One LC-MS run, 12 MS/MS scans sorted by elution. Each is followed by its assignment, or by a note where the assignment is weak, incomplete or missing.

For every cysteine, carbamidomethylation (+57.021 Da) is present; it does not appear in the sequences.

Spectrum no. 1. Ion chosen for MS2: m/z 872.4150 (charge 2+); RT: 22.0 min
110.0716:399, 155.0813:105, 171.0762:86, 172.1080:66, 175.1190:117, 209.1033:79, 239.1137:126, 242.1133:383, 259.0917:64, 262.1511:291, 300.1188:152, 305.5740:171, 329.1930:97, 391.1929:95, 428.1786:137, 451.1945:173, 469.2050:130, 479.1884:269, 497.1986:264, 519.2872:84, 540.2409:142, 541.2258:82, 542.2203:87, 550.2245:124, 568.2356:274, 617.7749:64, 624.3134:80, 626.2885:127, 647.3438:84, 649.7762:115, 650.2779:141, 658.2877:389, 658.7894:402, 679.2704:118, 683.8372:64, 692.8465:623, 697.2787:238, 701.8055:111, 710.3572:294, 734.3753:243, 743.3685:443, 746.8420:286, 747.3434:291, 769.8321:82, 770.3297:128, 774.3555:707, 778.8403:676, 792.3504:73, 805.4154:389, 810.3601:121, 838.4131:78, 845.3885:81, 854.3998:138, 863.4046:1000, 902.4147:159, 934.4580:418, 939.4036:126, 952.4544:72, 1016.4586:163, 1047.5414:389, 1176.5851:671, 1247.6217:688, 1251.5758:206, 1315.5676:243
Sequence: EETHAELEASQKESR, probability 99%
Calculated monoisotopic mass: 1742.8071 Da | Error: +4.8 ppm | Measured neutral mass: 1742.815 Da | Residues whose order the peaks leave open: none
Ion assignments: 863.4046 = parent-H2O++, 1247.6217 = y11, 1176.5851 = y10, 692.8465 = y12++, 743.3685 = y13++, 934.4580 = y8, 110.0716 = H immonium, 1047.5414 = y9, 805.4154 = y7, 262.1511 = y2, 568.2356 = b5, 479.1884 = b4-H2O, 497.1986 = b4, 734.3753 = y6, 697.2787 = b6, 540.2409 = a5, 469.2050 = a4, 239.1137 = int. TH, 939.4036 = b8, 550.2245 = b5-H2O, 810.3601 = b7, 679.2704 = b6-H2O, 175.1190 = y1, 391.1929 = y3, 647.3438 = y5, 519.2872 = y4, 624.3134 = y11++, 209.1033 = int. HA, 792.3504 = b7-H2O, 683.8372 = y12-H2O++, 259.0917 = b2

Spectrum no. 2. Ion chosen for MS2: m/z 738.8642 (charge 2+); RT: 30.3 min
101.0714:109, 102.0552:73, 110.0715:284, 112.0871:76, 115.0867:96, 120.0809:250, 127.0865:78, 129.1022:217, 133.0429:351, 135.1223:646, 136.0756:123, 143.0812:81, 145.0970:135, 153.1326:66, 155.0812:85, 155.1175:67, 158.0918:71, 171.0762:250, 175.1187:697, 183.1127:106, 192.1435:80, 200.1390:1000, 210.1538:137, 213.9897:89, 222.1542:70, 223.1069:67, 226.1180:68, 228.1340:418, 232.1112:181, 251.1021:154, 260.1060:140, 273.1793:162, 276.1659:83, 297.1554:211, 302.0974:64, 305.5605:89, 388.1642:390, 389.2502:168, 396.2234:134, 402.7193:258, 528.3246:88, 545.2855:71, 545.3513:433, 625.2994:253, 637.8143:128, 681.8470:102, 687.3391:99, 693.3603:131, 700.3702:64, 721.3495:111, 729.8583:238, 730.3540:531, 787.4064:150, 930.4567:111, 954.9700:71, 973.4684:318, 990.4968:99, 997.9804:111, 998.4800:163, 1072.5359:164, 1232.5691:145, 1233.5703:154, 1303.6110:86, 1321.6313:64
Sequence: NICVGESGDRLTR, probability 99%
Calculated monoisotopic mass: 1475.7151 Da | Error: -0.8 ppm | Measured neutral mass: 1475.714 Da | Residues whose order the peaks leave open: G5-E6, S7-D9
Ion assignments: 200.1390 = a2, 175.1187 = y1, 730.3540 = parent-NH3++, 545.3513 = y4, 228.1340 = b2, 388.1642 = b3, 133.0429 = C(cam) immonium, 973.4684 = y9-NH3, 402.7193 = y7++, 625.2994 = y11++, 729.8583 = parent-H2O++, 232.1112 = int. CV-CO, 389.2502 = y3, 1072.5359 = y10-NH3, 1233.5703 = y11-NH3 isotope, 787.4064 = y7-NH3, 1232.5691 = y11-NH3, 260.1060 = int. CV, 681.8470 = y12++, 990.4968 = y9, 528.3246 = y4-NH3, 276.1659 = y2, 112.0871 = R-NH3 immonium, 102.0552 = E immonium, 545.2855 = y10++, 158.0918 = y1-NH3, 700.3702 = y6-NH3

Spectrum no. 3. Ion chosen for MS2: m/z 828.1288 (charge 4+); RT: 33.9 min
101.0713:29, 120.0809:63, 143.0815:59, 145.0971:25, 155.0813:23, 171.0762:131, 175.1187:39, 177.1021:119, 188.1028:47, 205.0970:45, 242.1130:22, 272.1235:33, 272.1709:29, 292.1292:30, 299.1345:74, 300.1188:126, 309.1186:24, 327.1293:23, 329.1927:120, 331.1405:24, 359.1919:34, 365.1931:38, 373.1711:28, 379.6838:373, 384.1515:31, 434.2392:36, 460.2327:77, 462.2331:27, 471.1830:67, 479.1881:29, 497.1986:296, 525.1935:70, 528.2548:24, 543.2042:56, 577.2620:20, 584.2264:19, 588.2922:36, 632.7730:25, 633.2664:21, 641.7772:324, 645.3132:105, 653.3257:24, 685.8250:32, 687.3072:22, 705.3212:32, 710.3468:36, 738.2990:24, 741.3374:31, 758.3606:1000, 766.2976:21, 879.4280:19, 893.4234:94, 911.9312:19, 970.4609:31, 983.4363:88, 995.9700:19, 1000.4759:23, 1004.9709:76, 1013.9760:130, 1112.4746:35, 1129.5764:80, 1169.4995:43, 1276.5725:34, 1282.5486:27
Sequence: GFSGLDGAKGDAGPAGP[Oxidation]KGEPGSPGENGAP[Oxidation]GQMGPR, probability 20%; GFSGLDGAKGDAGPAGPKGEP[Oxidation]GSPGENGAP[Oxidation]GQMGPR, probability 15%; other, probability 65%
Measured neutral mass: 3308.486 Da
Ion assignments (top candidate): 758.3606 = y7, 379.6838 = y7++, 171.0762 = int. GP[Oxidation], 1013.9760 = b23++, 329.1927 = y3, 177.1021 = a2, 645.3132 = y6, 893.4234 = b20++, 983.4363 = y10-NH3, 460.2327 = y4, 299.1345 = int. P[Oxidation]GQ, 120.0809 = F immonium, 143.0815 = int. GP[Oxidation]-CO, 205.0970 = b2, 1169.4995 = y12-NH3, 175.1187 = y1, 588.2922 = y5, 434.2392 = a5, 1112.4746 = y11-NH3, 705.3212 = b8, 970.4609 = b22++, 741.3374 = y7-NH3, 292.1292 = b3, 272.1709 = y2, 101.0713 = Q immonium, 373.1711 = int. SGLD, 462.2331 = b5, 331.1405 = b4-H2O, 155.0813 = int. GP, 242.1130 = int. AGP[Oxidation], 687.3072 = b8-H2O, 577.2620 = b6

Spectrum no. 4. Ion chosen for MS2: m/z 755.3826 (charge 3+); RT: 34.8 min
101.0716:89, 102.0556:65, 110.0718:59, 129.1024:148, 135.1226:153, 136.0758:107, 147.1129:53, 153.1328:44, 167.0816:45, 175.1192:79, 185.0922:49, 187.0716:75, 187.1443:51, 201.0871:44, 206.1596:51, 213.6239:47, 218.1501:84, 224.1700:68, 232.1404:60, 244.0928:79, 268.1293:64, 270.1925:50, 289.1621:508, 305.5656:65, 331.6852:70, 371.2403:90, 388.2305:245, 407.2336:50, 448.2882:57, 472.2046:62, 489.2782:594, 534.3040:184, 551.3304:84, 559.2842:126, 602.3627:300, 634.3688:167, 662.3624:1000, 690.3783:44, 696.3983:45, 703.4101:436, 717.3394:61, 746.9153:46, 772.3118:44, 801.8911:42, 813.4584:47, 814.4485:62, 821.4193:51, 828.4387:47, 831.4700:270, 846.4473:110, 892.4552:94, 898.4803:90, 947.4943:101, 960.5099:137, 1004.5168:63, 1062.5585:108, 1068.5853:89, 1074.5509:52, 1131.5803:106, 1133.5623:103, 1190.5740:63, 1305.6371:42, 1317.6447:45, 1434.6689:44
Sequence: RITYQPSTGEGNEQTITVGGR, probability 99%
Calculated monoisotopic mass: 2263.1193 Da | Error: +2.9 ppm | Measured neutral mass: 2263.126 Da | Residues whose order the peaks leave open: R1-I2, P6-S7
Ion assignments: 662.3624 = b5, 489.2782 = y5, 289.1621 = y3, 703.4101 = y7, 602.3627 = y6, 831.4700 = y8, 388.2305 = y4, 534.3040 = b4, 634.3688 = a5, 960.5099 = y9, 846.4473 = b7, 136.0758 = Y immonium, 1131.5803 = y11, 1133.5623 = b10, 947.4943 = b8, 371.2403 = b3, 101.0716 = Q immonium, 244.0928 = int. NE, 175.1192 = y1, 187.0716 = int. GE, 331.6852 = b5++, 102.0556 = E immonium, 1004.5168 = b9, 1190.5740 = b11, 472.2046 = int. PSTGE, 814.4485 = y8-NH3, 717.3394 = b13++, 232.1404 = y2, 1074.5509 = y10, 407.2336 = y8-H2O++, 270.1925 = b2, 185.0922 = int. PS, 813.4584 = y8-H2O, 828.4387 = b7-H2O, 167.0816 = int. PS-H2O, 1317.6447 = y13, 801.8911 = y16++

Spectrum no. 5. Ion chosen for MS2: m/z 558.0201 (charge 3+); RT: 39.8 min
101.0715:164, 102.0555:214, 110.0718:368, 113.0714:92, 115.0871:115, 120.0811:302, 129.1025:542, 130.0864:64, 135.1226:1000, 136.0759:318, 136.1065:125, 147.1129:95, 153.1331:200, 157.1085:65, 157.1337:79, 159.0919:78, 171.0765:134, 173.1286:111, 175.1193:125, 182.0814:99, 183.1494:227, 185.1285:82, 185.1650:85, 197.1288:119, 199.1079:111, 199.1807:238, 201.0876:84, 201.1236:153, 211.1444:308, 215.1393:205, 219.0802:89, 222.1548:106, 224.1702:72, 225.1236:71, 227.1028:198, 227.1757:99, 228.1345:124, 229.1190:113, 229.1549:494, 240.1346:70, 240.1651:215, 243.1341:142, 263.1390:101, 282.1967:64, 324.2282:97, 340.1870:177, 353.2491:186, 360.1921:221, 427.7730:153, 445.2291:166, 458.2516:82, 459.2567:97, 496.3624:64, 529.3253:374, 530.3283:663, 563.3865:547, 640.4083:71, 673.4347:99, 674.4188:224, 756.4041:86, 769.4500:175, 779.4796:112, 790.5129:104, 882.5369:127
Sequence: K[Label:13C(6)]K[Label:13C(6)]ELEEIVQPIISK[Label:13C(6)], probability 99%
Calculated monoisotopic mass: 1671.0317 Da | Error: +4.1 ppm | Measured neutral mass: 1671.038 Da | Residues whose order the peaks leave open: E3-E5, V8-Q9, P10-I11
Ion assignments: 135.1226 = b2++, 563.3865 = y5, 674.4188 = y6-NH3, 240.1651 = y2, 102.0555 = E immonium, 153.1331 = y1, 353.2491 = y3, 769.4500 = b6, 101.0715 = Q immonium, 882.5369 = b7, 136.1065 = y1-NH3, 222.1548 = y2-H2O, 790.5129 = y7, 673.4347 = y6-H2O, 324.2282 = int. PII, 640.4083 = b5, 282.1967 = y5++

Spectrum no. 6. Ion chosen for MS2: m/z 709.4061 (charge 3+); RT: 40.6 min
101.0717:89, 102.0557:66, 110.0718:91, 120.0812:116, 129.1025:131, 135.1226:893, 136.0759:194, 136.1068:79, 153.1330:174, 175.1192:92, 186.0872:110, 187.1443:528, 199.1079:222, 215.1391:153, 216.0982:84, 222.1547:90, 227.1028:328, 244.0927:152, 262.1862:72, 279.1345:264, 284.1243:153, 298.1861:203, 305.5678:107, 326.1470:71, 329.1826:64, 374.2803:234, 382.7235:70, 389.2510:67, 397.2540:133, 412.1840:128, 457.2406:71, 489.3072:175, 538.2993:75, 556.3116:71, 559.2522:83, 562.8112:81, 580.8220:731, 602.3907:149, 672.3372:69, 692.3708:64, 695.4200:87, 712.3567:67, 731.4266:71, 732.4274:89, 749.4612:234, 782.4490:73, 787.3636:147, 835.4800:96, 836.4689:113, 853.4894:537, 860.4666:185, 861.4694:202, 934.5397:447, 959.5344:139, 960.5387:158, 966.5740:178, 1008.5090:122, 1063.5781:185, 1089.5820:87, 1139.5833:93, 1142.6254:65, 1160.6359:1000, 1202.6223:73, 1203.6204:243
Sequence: YK[Label:13C(6)]VLNASAIPEGQFIDSK[Label:13C(6)]K[Label:13C(6)], probability 99%
Calculated monoisotopic mass: 2125.1917 Da | Error: +2.2 ppm | Measured neutral mass: 2125.196 Da | Residues whose order the peaks leave open: Y1-K2, L4-A6, G12-Q13, S17-K18
Ion assignments: 1160.6359 = y10, 135.1226 = y1-H2O, 580.8220 = y10++, 853.4894 = b8, 934.5397 = y8, 227.1028 = int. PE, 749.4612 = y6, 374.2803 = y3, 199.1079 = int. PE-CO, 298.1861 = b2, 136.0759 = Y immonium, 1063.5781 = y9, 966.5740 = b9, 489.3072 = y4, 153.1330 = y1, 284.1243 = int. PEG, 602.3907 = y5, 397.2540 = b3, 412.1840 = int. PEGQ, 120.0812 = F immonium, 836.4689 = b8-NH3, 186.0872 = int. NA, 835.4800 = b8-H2O, 222.1547 = int. SK[Label:13C(6)], 732.4274 = y6-NH3, 101.0717 = Q immonium, 695.4200 = b6, 559.2522 = int. PEGQF, 136.1068 = y1-NH3, 782.4490 = b7, 382.7235 = b7-H2O++, 672.3372 = int. PEGQFI, 102.0557 = E immonium, 1142.6254 = y10-H2O

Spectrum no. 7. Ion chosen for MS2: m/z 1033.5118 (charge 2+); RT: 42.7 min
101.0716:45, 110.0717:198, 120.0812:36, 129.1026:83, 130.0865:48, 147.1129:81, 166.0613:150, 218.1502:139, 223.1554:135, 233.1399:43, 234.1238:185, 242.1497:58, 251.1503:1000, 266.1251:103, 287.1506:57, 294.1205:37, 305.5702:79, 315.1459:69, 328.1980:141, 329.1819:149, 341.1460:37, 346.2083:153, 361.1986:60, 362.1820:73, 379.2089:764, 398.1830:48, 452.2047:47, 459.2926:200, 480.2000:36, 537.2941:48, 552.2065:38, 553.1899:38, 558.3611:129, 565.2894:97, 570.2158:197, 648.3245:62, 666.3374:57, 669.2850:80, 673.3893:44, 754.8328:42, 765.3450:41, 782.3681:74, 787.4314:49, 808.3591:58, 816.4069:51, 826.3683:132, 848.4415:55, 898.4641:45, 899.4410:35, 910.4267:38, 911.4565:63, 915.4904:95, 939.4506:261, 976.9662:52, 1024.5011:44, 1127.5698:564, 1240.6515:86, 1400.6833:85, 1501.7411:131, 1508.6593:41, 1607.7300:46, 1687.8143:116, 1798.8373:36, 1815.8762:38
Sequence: LHQWTCLPDQNDVIQAK, probability 99%
Calculated monoisotopic mass: 2065.0051 Da | Error: +1.9 ppm | Measured neutral mass: 2065.009 Da | Residues whose order the peaks leave open: P8-D9
Ion assignments: 251.1503 = b2, 379.2089 = b3, 1127.5698 = y10, 939.4506 = b7, 459.2926 = y4, 110.0717 = H immonium, 570.2158 = int. PDQND, 346.2083 = y3, 329.1819 = y3-NH3, 328.1980 = y3-H2O, 218.1502 = y2, 223.1554 = a2, 826.3683 = b6, 1501.7411 = y13, 558.3611 = y5, 1687.8143 = y14, 266.1251 = int. HQ, 565.2894 = b4, 915.4904 = y8, 1240.6515 = y11, 1400.6833 = y12, 129.1026 = y1-H2O, 147.1129 = y1, 669.2850 = int. PDQNDV, 362.1820 = b3-NH3, 315.1459 = int. QW, 911.4565 = a7, 648.3245 = b5-H2O, 361.1986 = b3-H2O, 242.1497 = int. IQ, 808.3591 = b6-H2O, 666.3374 = b5, 287.1506 = int. QW-CO, 976.9662 = y16++, 787.4314 = y7, 130.0865 = y1-NH3, 537.2941 = a4, 452.2047 = int. HQW, 1607.7300 = b13, 898.4641 = y8-NH3, 101.0716 = Q immonium, 1024.5011 = parent-H2O++, 673.3893 = y6, 233.1399 = b2-H2O, 754.8328 = b12++, 1508.6593 = b12, 1815.8762 = y15, 341.1460 = int. PDQ, 1798.8373 = y15-NH3, 899.4410 = y15-H2O++

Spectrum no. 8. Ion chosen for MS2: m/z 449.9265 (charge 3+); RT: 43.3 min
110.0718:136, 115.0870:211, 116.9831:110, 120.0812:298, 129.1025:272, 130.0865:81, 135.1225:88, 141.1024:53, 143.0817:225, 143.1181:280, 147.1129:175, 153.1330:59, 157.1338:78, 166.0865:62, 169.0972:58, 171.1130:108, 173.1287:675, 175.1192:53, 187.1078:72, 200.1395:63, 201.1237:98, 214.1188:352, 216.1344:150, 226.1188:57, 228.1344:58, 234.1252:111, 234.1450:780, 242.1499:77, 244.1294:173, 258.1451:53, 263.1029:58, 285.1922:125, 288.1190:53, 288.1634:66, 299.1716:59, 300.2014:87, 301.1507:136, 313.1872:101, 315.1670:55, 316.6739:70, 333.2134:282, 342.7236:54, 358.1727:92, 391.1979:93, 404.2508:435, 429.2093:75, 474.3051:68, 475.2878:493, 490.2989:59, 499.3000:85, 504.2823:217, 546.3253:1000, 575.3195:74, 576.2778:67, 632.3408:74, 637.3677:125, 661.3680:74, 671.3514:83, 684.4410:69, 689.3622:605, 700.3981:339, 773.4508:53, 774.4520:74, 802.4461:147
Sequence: KDFLAGGIAAAVSK, probability 99%
Calculated monoisotopic mass: 1346.7558 Da | Error: +1.4 ppm | Measured neutral mass: 1346.758 Da | Residues whose order the peaks leave open: K1-D2
Ion assignments: 546.3253 = y6, 234.1450 = y2, 689.3622 = b7, 475.2878 = y5, 404.2508 = y4, 214.1188 = int. AAA, 120.0812 = F immonium, 333.2134 = y3, 143.1181 = int. GI-CO, 129.1025 = y1-H2O, 143.0817 = int. AA, 504.2823 = b4, 115.0870 = int. AA-CO, 147.1129 = y1, 244.1294 = b2, 216.1344 = a2, 802.4461 = b8, 171.1130 = int. GI, 313.1872 = int. GIAA, 391.1979 = b3, 671.3514 = b7-H2O, 130.0865 = y1-NH3, 242.1499 = int. LAG, 575.3195 = b5, 661.3680 = a7, 774.4520 = a8, 632.3408 = b6, 187.1078 = int. VS, 316.6739 = b6++, 288.1634 = b5++, 299.1716 = int. LAGG, 263.1029 = int. DF, 169.0972 = int. VS-H2O, 228.1344 = int. GGI, 226.1188 = b2-H2O, 258.1451 = int. AVS, 773.4508 = y9

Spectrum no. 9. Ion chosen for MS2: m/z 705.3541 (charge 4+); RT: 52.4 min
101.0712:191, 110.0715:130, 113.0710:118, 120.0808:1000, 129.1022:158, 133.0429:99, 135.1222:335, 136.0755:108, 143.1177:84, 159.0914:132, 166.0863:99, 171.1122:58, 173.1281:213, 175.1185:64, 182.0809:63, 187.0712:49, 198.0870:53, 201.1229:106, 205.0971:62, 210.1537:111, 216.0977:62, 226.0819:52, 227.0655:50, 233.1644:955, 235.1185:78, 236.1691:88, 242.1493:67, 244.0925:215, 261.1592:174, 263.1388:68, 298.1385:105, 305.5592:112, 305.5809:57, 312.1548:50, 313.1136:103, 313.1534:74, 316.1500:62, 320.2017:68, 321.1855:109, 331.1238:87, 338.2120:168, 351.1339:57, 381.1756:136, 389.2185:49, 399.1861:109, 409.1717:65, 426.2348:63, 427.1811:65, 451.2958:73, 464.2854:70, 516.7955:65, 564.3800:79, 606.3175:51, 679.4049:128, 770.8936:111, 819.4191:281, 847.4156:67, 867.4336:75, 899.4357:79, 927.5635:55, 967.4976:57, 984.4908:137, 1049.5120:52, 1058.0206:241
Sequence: FIQDSIFGLCPHMTEDNK[Label:13C(6)]DLIQGK[Label:13C(6)], probability 99%
Calculated monoisotopic mass: 2817.3868 Da | Error: +0.2 ppm | Measured neutral mass: 2817.387 Da | Residues whose order the peaks leave open: F1-I2, D4-I6, G8-L9, H12-D16, N17-K18, G23-K24
Ion assignments: 120.0808 = F immonium, 233.1644 = a2, 135.1222 = y1-H2O, 819.4191 = y14++, 1058.0206 = y18++, 244.0925 = int. QD, 173.1281 = int. SI-CO, 101.0712 = Q immonium, 261.1592 = b2, 338.2120 = y3, 984.4908 = y17++, 110.0715 = H immonium, 679.4049 = y6, 770.8936 = y13++, 210.1537 = y2, 321.1855 = y3-NH3, 201.1229 = int. SI, 298.1385 = int. DSI-H2O, 313.1136 = int. QDS-H2O, 133.0429 = C(cam) immonium, 331.1238 = int. QDS, 143.1177 = int. GL-CO, 899.4357 = y15++, 564.3800 = y5, 235.1185 = int. PH, 451.2958 = y4, 464.2854 = y8++, 320.2017 = y3-H2O, 242.1493 = int. IQ, 216.0977 = int. QD-CO, 316.1500 = int. DSI, 205.0971 = int. FG, 171.1122 = int. GL, 927.5635 = y8, 1049.5120 = y18-NH3++, 389.2185 = b3

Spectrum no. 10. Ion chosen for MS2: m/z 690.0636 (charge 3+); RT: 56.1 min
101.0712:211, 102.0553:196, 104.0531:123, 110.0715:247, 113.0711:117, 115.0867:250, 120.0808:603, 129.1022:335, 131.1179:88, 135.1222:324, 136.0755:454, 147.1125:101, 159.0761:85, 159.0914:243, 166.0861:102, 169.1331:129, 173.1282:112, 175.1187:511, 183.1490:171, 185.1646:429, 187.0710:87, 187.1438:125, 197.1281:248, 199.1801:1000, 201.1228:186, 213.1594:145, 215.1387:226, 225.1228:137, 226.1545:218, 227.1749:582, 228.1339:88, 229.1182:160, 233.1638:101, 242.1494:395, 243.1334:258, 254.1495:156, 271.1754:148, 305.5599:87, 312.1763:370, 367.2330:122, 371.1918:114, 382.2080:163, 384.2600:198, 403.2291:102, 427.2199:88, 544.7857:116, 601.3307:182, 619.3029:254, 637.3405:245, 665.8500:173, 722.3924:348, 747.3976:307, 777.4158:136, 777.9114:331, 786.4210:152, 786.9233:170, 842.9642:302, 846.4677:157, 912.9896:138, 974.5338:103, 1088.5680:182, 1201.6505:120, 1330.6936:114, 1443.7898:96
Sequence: ILRIQLELNQVKSEIDR isolated at M+1, probability 55%; ILRIQ[Deamidated]LELNQVKSEIDR, probability 35%
Measured neutral mass: 2067.169 Da (M+1 peak)
Ion assignments (top candidate): 199.1801 = a2, 227.1749 = b2, 175.1187 = y1, 722.3924 = y12++, 777.9114 = y13-NH3++, 747.3976 = y6, 842.9642 = y14++, 619.3029 = y5, 101.0712 = Q immonium, 102.0553 = E immonium, 1088.5680 = y9, 601.3307 = y10++, 665.8500 = y11++, 786.9233 = y13++ isotope, 846.4677 = y7, 786.4210 = y13++, 777.4158 = y13-H2O++, 1201.6505 = y10, 544.7857 = y9++, 371.1918 = int. QLE, 1330.6936 = y11, 974.5338 = y8, 403.2291 = y3, 1443.7898 = y12

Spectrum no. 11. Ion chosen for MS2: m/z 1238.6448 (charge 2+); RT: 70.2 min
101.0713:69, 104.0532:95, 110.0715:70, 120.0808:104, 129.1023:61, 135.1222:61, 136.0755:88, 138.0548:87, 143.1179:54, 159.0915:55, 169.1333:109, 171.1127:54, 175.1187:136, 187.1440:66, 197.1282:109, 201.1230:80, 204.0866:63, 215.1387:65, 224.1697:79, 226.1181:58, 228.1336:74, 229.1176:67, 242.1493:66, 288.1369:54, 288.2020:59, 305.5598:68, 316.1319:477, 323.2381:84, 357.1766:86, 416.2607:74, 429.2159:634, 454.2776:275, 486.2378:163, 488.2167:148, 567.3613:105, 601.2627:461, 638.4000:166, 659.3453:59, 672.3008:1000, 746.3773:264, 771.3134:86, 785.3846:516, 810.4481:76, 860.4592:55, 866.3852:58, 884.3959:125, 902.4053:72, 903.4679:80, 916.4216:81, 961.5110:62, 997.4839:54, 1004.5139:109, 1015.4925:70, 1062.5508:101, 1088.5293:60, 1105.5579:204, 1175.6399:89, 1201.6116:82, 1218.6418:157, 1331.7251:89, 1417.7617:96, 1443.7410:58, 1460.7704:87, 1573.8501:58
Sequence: GLGTDEDTLIEILTTRSN[Deamidated]EQIR isolated at M+1, probability 75%; GLGTDEDTLIEILTTRSNEQ[Deamidated]IR isolated at M+1, probability 15%
Measured neutral mass: 2475.275 Da (M+1 peak)
Ion assignments (top candidate): 1105.5579 = y9, 1218.6418 = y10, 175.1187 = y1, 884.3959 = b9-H2O, 1004.5139 = y8, 1331.7251 = y11, 1460.7704 = y12, 771.3134 = b8-H2O, 1201.6116 = y10-NH3, 903.4679 = y7, 228.1336 = b3, 416.2607 = y3, 902.4053 = b9, 1015.4925 = b10, 101.0713 = Q immonium, 1088.5293 = y9-NH3, 288.2020 = y2, 1443.7410 = y12-NH3, 1573.8501 = y13, 143.1179 = a2, 171.1127 = b2, 997.4839 = b10-H2O

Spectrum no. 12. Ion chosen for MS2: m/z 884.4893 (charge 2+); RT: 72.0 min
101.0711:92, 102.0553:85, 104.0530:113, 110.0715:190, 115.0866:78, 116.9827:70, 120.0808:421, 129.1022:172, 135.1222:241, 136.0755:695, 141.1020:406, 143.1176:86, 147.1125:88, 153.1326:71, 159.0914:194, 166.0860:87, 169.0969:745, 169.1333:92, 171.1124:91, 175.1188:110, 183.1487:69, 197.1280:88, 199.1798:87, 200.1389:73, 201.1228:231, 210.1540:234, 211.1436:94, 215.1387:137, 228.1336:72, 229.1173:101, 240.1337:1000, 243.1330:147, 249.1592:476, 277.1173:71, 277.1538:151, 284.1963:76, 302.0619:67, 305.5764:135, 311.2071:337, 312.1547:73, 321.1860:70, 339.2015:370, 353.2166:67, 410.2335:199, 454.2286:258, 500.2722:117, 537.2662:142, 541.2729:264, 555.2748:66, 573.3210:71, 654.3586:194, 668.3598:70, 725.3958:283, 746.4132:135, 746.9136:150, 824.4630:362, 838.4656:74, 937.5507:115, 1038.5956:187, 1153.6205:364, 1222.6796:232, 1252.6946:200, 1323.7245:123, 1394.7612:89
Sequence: LYPAAVDTIVAIMAEGK[Label:13C(6)], probability 99%
Calculated monoisotopic mass: 1766.9584 Da | Error: +3.2 ppm | Measured neutral mass: 1766.964 Da | Residues whose order the peaks leave open: L1-Y2, A14-E15
Ion assignments: 240.1337 = int. PAA, 136.0755 = Y immonium, 249.1592 = a2, 339.2015 = int. PAAV, 1153.6205 = y11, 824.4630 = y8, 725.3958 = y7, 541.2729 = y5, 454.2286 = int. PAAVD, 135.1222 = y1-H2O, 210.1540 = y2, 1252.6946 = y12, 410.2335 = y4, 654.3586 = y6, 1038.5956 = y10, 277.1538 = b2, 746.9136 = y15++ isotope, 746.4132 = y15++, 1323.7245 = y13, 937.5507 = y9, 104.0530 = M immonium, 1394.7612 = y14, 102.0553 = E immonium, 284.1963 = int. IVA, 153.1326 = y1, 321.1860 = y3-H2O, 555.2748 = int. PAAVDT

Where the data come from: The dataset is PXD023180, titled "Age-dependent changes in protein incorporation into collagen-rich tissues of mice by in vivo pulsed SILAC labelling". Sampled organism(s): Mus musculus. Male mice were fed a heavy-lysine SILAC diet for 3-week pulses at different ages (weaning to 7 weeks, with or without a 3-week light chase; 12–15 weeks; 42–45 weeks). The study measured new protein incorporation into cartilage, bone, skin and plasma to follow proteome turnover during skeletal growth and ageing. Experimental condition: treatment: pulsed SILAC heavy lysine diet. The digesting enzyme was trypsin. Precursor fragmentation: HCD.